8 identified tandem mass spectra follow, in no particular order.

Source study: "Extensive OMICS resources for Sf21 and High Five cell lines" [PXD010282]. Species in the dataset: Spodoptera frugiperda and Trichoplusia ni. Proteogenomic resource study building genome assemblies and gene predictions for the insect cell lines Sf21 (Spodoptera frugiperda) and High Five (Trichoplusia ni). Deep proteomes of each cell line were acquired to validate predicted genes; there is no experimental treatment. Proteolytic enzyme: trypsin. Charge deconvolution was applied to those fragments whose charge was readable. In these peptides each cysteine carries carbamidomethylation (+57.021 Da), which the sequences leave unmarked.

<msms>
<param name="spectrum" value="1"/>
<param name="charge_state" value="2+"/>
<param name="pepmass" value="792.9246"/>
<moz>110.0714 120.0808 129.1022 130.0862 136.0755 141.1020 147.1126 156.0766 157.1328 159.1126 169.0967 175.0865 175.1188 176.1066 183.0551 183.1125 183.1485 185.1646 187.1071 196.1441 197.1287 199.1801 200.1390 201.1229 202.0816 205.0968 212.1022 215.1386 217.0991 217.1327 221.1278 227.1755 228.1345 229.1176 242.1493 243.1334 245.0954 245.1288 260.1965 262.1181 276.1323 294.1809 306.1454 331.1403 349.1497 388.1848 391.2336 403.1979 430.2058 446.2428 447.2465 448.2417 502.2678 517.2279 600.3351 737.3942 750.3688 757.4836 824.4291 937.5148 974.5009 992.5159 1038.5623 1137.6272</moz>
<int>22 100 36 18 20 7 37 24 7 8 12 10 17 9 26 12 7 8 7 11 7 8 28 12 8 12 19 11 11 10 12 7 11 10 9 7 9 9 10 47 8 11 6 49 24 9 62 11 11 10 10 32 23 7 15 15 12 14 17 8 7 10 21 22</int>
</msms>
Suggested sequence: FNSVVTLSAFQPFK [very high]
Modified residues: none
Fragment annotation:
- F immonium, 120.0808
- y1-H2O, 129.1022
- y1-NH3, 130.0862
- y1, 147.1126
- internal SV-CO, 159.1126
- internal SV-H2O, 169.0967
- internal VT-H2O, 183.1125
- internal SV, 187.1071
- internal TL-H2O, 197.1287
- internal VT, 201.1229
- internal NS, 202.0816
- internal TL, 215.1386
- internal PF-CO, 217.1327
- internal PF, 245.1288
- b2, 262.1181
- internal FQ, 276.1323
- y2, 294.1809
- internal SAF, 306.1454
- b3-H2O, 331.1403
- b3, 349.1497
- y3, 391.2336
- b4-H2O, 430.2058
- y4-NH3, 502.2678
- y6, 737.3942
- y7, 824.4291
- y8, 937.5148
- y9, 1038.5623
- y10, 1137.6272

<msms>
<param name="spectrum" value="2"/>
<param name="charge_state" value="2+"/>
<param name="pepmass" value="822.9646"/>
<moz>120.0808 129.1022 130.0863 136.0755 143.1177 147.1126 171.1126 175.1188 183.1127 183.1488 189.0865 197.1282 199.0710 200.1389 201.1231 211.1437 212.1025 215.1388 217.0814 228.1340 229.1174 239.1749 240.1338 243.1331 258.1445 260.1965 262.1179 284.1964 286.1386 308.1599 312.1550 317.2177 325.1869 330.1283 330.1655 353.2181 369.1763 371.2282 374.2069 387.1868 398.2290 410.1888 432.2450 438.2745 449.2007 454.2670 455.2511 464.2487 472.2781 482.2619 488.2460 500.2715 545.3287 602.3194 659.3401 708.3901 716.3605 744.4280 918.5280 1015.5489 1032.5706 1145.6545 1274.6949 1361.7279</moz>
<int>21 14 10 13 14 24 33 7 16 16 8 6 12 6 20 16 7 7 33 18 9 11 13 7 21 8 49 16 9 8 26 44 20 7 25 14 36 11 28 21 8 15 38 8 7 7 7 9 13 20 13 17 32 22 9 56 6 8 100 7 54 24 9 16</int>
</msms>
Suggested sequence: LGLSEINPIYIDGLK [very high]
Modified residues: none
Fragment annotation:
- y1-H2O, 129.1022
- y1-NH3, 130.0863
- Y immonium, 136.0755
- a2, 143.1177
- y1, 147.1126
- b2, 171.1126
- internal LS-H2O, 183.1127
- internal PI-CO, 183.1488
- internal SE-CO, 189.0865
- internal SE-H2O, 199.0710
- internal IN-CO, 200.1389
- internal LS, 201.1231
- internal PI, 211.1437
- internal NP, 212.1025
- internal EI-CO, 215.1388
- internal SE, 217.0814
- internal IN, 228.1340
- internal ID, 229.1174
- internal GLS-H2O, 240.1338
- internal EI, 243.1331
- internal GLS, 258.1445
- y2, 260.1965
- b3, 284.1964
- internal IDG, 286.1386
- internal LSE-H2O, 312.1550
- y3, 317.2177
- internal INP, 325.1869
- internal LSE, 330.1655
- b4-H2O, 353.2181
- b4, 371.2282
- internal PIY, 374.2069
- internal GLSE, 387.1868
- y4, 432.2450
- internal YIDG, 449.2007
- a5, 472.2781
- b5-H2O, 482.2619
- internal NPIY, 488.2460
- b5, 500.2715
- y5, 545.3287
- internal PIYID, 602.3194
- internal PIYIDG, 659.3401
- y6, 708.3901
- y8, 918.5280
- y9-NH3, 1015.5489
- y9, 1032.5706
- y10, 1145.6545
- y11, 1274.6949
- y12, 1361.7279

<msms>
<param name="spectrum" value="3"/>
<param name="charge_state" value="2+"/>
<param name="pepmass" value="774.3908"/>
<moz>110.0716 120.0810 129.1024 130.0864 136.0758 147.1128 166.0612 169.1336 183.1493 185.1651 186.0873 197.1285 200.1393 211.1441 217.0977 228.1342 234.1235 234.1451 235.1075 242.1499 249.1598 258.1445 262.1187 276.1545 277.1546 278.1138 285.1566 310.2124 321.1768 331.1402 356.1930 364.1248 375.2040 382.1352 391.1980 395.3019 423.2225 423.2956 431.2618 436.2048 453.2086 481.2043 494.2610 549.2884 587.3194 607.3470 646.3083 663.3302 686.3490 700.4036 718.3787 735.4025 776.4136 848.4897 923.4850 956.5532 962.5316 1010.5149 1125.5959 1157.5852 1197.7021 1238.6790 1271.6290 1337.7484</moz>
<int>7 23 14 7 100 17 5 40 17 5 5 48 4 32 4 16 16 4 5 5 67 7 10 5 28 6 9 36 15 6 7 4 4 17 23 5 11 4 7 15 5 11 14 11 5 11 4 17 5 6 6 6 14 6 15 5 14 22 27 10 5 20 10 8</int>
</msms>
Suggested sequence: YLNFSFLNLDSSK [very high]
Modified residues: none
Fragment annotation:
- F immonium, 120.0810
- y1-H2O, 129.1024
- y1-NH3, 130.0864
- Y immonium, 136.0758
- y1, 147.1128
- internal LN-CO, 200.1393
- internal FS-H2O, 217.0977
- internal LN, 228.1342
- internal NF-CO, 234.1235
- y2, 234.1451
- internal FS, 235.1075
- a2, 249.1598
- internal NF, 262.1187
- b2, 277.1546
- y3, 321.1768
- internal LNF, 375.2040
- b3, 391.1980
- y4, 436.2048
- y5, 549.2884
- y6-NH3, 646.3083
- y6, 663.3302
- y7, 776.4136
- y8, 923.4850
- y9, 1010.5149
- y10, 1157.5852
- y11, 1271.6290

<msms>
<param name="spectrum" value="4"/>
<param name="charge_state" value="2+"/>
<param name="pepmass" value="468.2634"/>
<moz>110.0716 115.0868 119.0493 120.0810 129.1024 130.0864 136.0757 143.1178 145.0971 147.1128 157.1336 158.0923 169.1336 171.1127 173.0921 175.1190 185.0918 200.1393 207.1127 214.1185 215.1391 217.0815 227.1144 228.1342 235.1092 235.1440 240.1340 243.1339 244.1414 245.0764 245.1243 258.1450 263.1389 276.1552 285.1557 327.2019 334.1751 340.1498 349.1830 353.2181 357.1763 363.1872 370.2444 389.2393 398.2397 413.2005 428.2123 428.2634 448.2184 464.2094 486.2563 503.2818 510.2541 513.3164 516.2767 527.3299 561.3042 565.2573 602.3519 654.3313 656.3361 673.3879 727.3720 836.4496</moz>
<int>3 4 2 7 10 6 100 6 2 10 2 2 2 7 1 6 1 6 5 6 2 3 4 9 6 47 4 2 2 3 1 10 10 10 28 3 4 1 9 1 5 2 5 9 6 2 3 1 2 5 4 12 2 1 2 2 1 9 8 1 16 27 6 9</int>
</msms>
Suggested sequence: VYAVNLEK [very high]
Modified residues: none
Fragment annotation:
- y1-H2O, 129.1024
- y1-NH3, 130.0864
- Y immonium, 136.0757
- internal AV-CO, 143.1178
- y1, 147.1128
- internal AV, 171.1127
- internal NL-CO, 200.1393
- internal YA-CO, 207.1127
- internal VN, 214.1185
- internal LE-CO, 215.1391
- internal NL, 228.1342
- internal YA, 235.1092
- a2, 235.1440
- internal LE, 243.1339
- y2-H2O, 258.1450
- b2, 263.1389
- y2, 276.1552
- internal AVN, 285.1557
- internal VNL, 327.2019
- b3, 334.1751
- internal NLE, 357.1763
- y3, 389.2393
- internal AVNL, 398.2397
- internal YAVN, 448.2184
- y4-NH3, 486.2563
- y4, 503.2818
- y5, 602.3519
- y6, 673.3879
- y7, 836.4496

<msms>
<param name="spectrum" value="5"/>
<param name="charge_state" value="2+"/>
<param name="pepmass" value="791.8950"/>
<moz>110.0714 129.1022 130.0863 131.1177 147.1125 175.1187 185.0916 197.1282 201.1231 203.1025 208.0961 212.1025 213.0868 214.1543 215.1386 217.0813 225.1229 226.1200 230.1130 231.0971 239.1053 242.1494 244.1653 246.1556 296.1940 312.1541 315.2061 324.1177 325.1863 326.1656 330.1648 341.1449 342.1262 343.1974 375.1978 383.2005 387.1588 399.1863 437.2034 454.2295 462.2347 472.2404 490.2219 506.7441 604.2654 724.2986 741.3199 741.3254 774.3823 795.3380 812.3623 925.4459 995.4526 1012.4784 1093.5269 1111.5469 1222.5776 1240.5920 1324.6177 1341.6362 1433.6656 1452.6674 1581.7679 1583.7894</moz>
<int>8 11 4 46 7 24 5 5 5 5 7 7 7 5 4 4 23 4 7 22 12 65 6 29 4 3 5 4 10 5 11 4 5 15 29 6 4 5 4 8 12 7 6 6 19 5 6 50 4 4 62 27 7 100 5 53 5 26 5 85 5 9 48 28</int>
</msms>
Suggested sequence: LQTEVSLAHNDEAR [very high]
Modified residues: none
Fragment annotation:
- H immonium, 110.0714
- y1, 175.1187
- internal SL, 201.1231
- internal TE-CO, 203.1025
- internal QT-H2O, 212.1025
- internal TE-H2O, 213.0868
- a2, 214.1543
- b2-NH3, 225.1229
- internal QT, 230.1130
- internal TE, 231.0971
- b2, 242.1494
- y2, 246.1556
- internal TEV-H2O, 312.1541
- b3-H2O, 325.1863
- internal TEV, 330.1648
- b3, 343.1974
- y3, 375.1978
- b4-H2O, 454.2295
- b4, 472.2404
- y4, 490.2219
- y9 2+, 506.7441
- y5, 604.2654
- y6-NH3, 724.2986
- y6, 741.3254
- y7-NH3, 795.3380
- y7, 812.3623
- y8, 925.4459
- y9-NH3, 995.4526
- y9, 1012.4784
- y10-H2O, 1093.5269
- y10, 1111.5469
- y11-H2O, 1222.5776
- y11, 1240.5920
- y12-NH3, 1324.6177
- y12, 1341.6362
- y13-NH3, 1452.6674

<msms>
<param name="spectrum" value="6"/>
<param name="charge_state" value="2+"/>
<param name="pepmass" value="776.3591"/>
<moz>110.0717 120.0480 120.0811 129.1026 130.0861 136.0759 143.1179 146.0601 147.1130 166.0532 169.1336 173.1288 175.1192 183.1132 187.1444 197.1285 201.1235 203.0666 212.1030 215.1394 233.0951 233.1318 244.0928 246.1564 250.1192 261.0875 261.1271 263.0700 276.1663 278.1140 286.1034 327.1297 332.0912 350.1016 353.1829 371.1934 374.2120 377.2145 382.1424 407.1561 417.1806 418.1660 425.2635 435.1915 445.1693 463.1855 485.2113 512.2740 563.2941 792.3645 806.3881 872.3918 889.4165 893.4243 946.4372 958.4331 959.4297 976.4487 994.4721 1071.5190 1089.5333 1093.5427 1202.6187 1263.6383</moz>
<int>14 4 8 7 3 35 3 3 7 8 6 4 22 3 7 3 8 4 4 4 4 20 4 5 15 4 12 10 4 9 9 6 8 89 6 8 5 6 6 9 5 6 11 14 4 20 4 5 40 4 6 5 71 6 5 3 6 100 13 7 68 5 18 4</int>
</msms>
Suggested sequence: SDM[+15.9949]ILSPNDWTTR [very high]
Modified residues: oxidation on M3
Fragment annotation:
- internal LS-CO, 173.1288
- y1, 175.1192
- internal LS-H2O, 183.1132
- internal LS, 201.1235
- b2, 203.0666
- internal PN, 212.1030
- internal M[+15.9949]I-CO, 233.1318
- internal M[+15.9949]I, 261.1271
- internal DM[+15.9949], 263.0700
- y2, 276.1663
- b3-CH4SO, 286.1034
- internal PND, 327.1297
- b3-H2O, 332.0912
- b3, 350.1016
- internal M[+15.9949]IL, 374.2120
- y3, 377.2145
- a4, 435.1915
- b4, 463.1855
- b5-CH4SO, 512.2740
- y4, 563.2941
- y6, 792.3645
- y7-NH3, 872.3918
- y7, 889.4165
- y8-H2O, 958.4331
- y8-NH3, 959.4297
- y8, 976.4487
- y9-H2O, 1071.5190
- y9, 1089.5333
- y10, 1202.6187

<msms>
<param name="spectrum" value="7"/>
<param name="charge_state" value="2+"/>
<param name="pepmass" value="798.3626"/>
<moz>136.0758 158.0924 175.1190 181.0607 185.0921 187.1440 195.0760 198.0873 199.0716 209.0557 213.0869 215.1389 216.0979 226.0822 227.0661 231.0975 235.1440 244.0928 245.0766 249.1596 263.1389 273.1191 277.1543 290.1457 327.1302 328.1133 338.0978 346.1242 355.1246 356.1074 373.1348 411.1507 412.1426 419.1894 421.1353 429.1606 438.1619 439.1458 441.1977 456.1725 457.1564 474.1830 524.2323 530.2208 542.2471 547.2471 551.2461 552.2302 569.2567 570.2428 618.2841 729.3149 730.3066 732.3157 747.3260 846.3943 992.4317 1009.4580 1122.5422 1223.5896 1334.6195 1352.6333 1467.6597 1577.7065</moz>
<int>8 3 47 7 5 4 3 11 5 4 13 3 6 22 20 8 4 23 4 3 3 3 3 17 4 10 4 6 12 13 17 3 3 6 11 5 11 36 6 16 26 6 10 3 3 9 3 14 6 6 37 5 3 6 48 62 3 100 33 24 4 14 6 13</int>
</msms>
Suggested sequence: QDETLYVEAQEDR [very high]
Modified residues: none
Fragment annotation:
- Y immonium, 136.0758
- y1-NH3, 158.0924
- y1, 175.1190
- internal TL-CO, 187.1440
- internal ET-H2O, 213.0869
- internal TL, 215.1389
- a2, 216.0979
- b2-H2O, 226.0822
- b2-NH3, 227.0661
- internal ET, 231.0975
- internal YV-CO, 235.1440
- b2, 244.0928
- internal DE, 245.0766
- internal LY-CO, 249.1596
- internal YV, 263.1389
- y2-NH3, 273.1191
- internal LY, 277.1543
- y2, 290.1457
- internal DET-H2O, 328.1133
- internal DET, 346.1242
- b3-H2O, 355.1246
- b3-NH3, 356.1074
- b3, 373.1348
- y3, 419.1894
- b4-H2O, 456.1725
- b4-NH3, 457.1564
- b4, 474.1830
- y4-NH3, 530.2208
- y4, 547.2471
- b5-H2O, 569.2567
- b5-NH3, 570.2428
- y5, 618.2841
- y6-H2O, 729.3149
- y6-NH3, 730.3066
- b6-H2O, 732.3157
- y6, 747.3260
- y7, 846.3943
- y8-NH3, 992.4317
- y8, 1009.4580
- y9, 1122.5422
- y10, 1223.5896
- y11-H2O, 1334.6195
- y11, 1352.6333
- y12, 1467.6597

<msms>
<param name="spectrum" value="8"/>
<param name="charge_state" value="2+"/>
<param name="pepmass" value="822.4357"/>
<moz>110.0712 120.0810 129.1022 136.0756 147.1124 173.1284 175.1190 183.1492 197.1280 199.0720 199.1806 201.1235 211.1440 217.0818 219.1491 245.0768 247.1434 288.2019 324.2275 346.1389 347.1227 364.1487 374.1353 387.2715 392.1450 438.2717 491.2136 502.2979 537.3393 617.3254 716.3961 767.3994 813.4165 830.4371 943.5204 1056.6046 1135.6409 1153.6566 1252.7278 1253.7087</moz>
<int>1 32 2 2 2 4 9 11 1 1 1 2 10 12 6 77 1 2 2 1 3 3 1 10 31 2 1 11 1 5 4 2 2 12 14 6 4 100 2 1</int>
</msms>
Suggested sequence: DEFVPLLNVDDVLR [very high]
Modified residues: none
Fragment annotation:
- F immonium, 120.0810
- y1, 175.1190
- internal PL-CO, 183.1492
- internal VP, 197.1280
- internal PL, 211.1440
- a2, 217.0818
- internal FV-CO, 219.1491
- b2, 245.0768
- internal FV, 247.1434
- y2, 288.2019
- internal PLL, 324.2275
- a3, 364.1487
- b3-H2O, 374.1353
- y3, 387.2715
- b3, 392.1450
- internal PLLN, 438.2717
- b4, 491.2136
- y4, 502.2979
- internal PLLNV, 537.3393
- y5, 617.3254
- y6, 716.3961
- y7, 830.4371
- y8, 943.5204
- y9, 1056.6046
- y10-H2O, 1135.6409
- y10, 1153.6566
- y11, 1252.7278